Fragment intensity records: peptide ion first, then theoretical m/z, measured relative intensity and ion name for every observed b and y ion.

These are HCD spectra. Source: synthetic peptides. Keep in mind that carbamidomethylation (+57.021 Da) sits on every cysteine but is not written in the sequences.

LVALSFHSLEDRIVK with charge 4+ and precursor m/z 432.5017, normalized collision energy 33
	147.113 / 23 y1
	213.160 / 31 b2
	246.181 / 9 y2
	258.187 / 4 y4 2+
	284.197 / 3 b3
	315.700 / 9 y5 2+
	359.265 / 3 y3
	366.208 / 6 y9 3+
	415.231 / 5 y10 3+
	444.242 / 8 y11 3+
	480.280 / 13 y8 2+
	481.937 / 4 y12 3+
	515.366 / 24 y4
	548.809 / 85 y9 2+
	549.303 / 50 b10 2+
	622.343 / 22 y10 2+
	630.393 / 20 y5
	665.859 / 75 y11 2+
	684.867 / 4 b12 2+
	722.401 / 26 y12 2+
	757.920 / 22 y13 2+
	759.436 / 27 y6
	872.520 / 36 y7
	959.552 / 100 y8
	1096.611 / 16 y9
	1097.599 / 10 b10
	1330.711 / 1 y11

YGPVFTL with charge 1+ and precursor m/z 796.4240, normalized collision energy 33
	132.102 / 3 y1
	221.092 / 14 b2
	233.150 / 19 y2
	318.145 / 100 b3
	380.218 / 25 y3
	417.213 / 59 b4
	564.282 / 43 b5
	576.339 / 53 y5
	633.361 / 6 y6
	665.329 / 11 b6

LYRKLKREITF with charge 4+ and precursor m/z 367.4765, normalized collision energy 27
	166.086 / 33 y1
	267.134 / 3 y2
	337.721 / 2 b5 2+
	363.229 / 10 b8 3+
	397.584 / 4 y9 3+
	400.924 / 11 b9 3+
	434.607 / 100 b10 3+
	451.938 / 18 y10 3+
	544.340 / 14 b8 2+
	561.351 / 2 b4
	595.872 / 6 y9 2+
	600.882 / 7 b9 2+

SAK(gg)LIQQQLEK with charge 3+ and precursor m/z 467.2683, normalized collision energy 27
	147.113 / 43 y1
	159.076 / 30 b2
	257.653 / 9 b4 2+
	276.155 / 23 y2
	387.211 / 12 y6 2+
	389.239 / 36 y3
	401.214 / 39 b3
	442.253 / 6 b7 2+
	514.298 / 100 b4
	517.298 / 36 y4
	621.364 / 37 y9 2+
	627.382 / 46 b5
	645.357 / 80 y5
	773.415 / 92 y6
	886.499 / 22 y7

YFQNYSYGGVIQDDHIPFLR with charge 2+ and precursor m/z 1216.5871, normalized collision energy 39
	175.119 / 25 y1
	288.203 / 3 y2
	311.139 / 16 b2
	435.271 / 3 y3
	439.198 / 8 b3
	532.324 / 100 y4
	553.241 / 8 b4
	645.408 / 15 y5
	716.304 / 2 b5
	782.467 / 88 y6
	897.494 / 32 y7
	1012.521 / 8 y8
	1140.580 / 11 y9
	1253.664 / 12 y10
	1409.754 / 4 y12
	1466.775 / 19 y13
	1629.838 / 7 y14
	1716.870 / 9 y15

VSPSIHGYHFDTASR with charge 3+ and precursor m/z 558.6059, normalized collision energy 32
	175.119 / 7 y1
	187.108 / 27 b2
	262.151 / 1 y2
	333.188 / 3 y3
	348.669 / 3 y6 2+
	417.199 / 16 y7 2+
	434.236 / 30 y4
	527.241 / 24 y9 2+
	549.263 / 28 y5
	595.771 / 100 y10 2+
	621.336 / 3 b6
	652.313 / 27 y11 2+
	695.829 / 58 y12 2+
	696.331 / 69 y6
	744.355 / 100 y13 2+
	787.871 / 22 y14 2+
	833.390 / 21 y7
	996.453 / 12 y8
	1053.475 / 37 y9
	1190.534 / 10 y10

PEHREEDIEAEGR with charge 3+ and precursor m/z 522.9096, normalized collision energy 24
	175.119 / 2 y1
	216.614 / 2 y4 2+
	227.103 / 18 b2
	232.140 / 19 y2
	260.635 / 1 b4 2+
	281.135 / 1 y5 2+
	325.156 / 2 b5 2+
	337.677 / 3 y6 2+
	361.183 / 8 y3
	364.162 / 3 b3
	389.678 / 10 b6 2+
	432.220 / 29 y4
	447.191 / 69 b7 2+
	503.733 / 34 b8 2+
	561.263 / 44 y5
	568.254 / 44 b9 2+
	602.284 / 10 y10 2+
	603.773 / 13 b10 2+
	668.294 / 19 b11 2+
	670.813 / 100 y11 2+
	674.347 / 20 y6
	735.334 / 46 y12 2+
	778.348 / 2 b6
	789.374 / 7 y7
	893.375 / 10 b7
	918.416 / 1 y8
	1006.459 / 3 b8
	1047.459 / 1 y9

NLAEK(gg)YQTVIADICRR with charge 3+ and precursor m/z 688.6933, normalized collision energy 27
	175.119 / 2 y1
	228.134 / 24 b2
	299.171 / 10 b3
	302.671 / 3 y4 2+
	360.185 / 1 y5 2+
	428.214 / 2 b4
	501.779 / 1 y8 2+
	552.303 / 3 y9 2+
	604.335 / 3 y4
	616.332 / 9 y10 2+
	670.352 / 7 b5
	697.864 / 29 y11 2+
	790.399 / 1 y6
	818.933 / 21 y12 2+
	883.454 / 41 y13 2+
	918.973 / 100 y14 2+
	975.515 / 3 y15 2+

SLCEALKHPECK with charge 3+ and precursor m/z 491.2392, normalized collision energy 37
	147.113 / 11 y1
	201.123 / 20 b2
	267.123 / 9 y4 2+
	307.143 / 73 y2
	335.652 / 6 y5 2+
	361.154 / 3 b3
	399.700 / 3 y6 2+
	436.186 / 10 y3
	456.242 / 4 y7 2+
	491.761 / 11 y8 2+
	533.239 / 100 y4
	556.282 / 7 y9 2+
	636.297 / 21 y10 2+
	670.298 / 24 y5
	798.393 / 14 y6
	911.477 / 8 y7
	982.514 / 12 y8
	1111.556 / 2 y9

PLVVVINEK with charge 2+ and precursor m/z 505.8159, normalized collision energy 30
	147.113 / 5 y1
	211.144 / 83 b2
	276.155 / 4 y2
	310.213 / 30 b3
	390.198 / 19 y3
	409.281 / 11 b4
	503.282 / 23 y4
	508.349 / 5 b5
	602.351 / 34 y5
	621.433 / 2 b6
	701.419 / 66 y6
	800.488 / 100 y7
	913.572 / 30 y8

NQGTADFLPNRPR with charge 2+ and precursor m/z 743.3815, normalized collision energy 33
	175.119 / 10 y1
	243.109 / 28 b2
	272.172 / 22 y2
	300.130 / 7 b3
	376.730 / 3 y6 2+
	401.178 / 5 b4
	428.273 / 3 y3
	450.264 / 100 y7 2+
	472.215 / 2 b5
	507.778 / 6 y8 2+
	542.316 / 2 y4
	543.296 / 3 y9 2+
	587.242 / 13 b6
	593.820 / 3 y10 2+
	622.331 / 60 y11 2+
	639.369 / 29 y5
	686.360 / 9 y12 2+
	752.453 / 9 y6
	847.394 / 4 b8
	899.521 / 31 y7
	1014.548 / 6 y8
	1186.633 / 4 y10
	1214.591 / 6 b11
	1243.654 / 10 y11
	1311.644 / 2 b12